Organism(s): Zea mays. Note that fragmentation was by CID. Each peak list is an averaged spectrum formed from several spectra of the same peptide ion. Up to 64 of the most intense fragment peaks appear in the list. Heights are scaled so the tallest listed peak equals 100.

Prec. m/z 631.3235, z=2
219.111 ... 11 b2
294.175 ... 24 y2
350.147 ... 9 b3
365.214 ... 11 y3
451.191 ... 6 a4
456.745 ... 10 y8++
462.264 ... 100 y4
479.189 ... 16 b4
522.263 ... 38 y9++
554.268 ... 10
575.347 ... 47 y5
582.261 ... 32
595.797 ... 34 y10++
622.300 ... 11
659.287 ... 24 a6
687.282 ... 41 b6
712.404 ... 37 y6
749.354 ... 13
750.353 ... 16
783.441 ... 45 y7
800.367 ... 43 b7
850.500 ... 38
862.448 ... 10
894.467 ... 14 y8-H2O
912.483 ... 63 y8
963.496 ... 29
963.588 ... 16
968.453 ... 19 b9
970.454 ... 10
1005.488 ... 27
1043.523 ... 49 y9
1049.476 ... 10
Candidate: AFMEAHLPAFK (99%)
Mods: none; Chemical formula: C60H88N14O14S; Monoisotopic mass: 1260.6325 Da; Explained intensity: 74%; Bonds covered: 9 of 10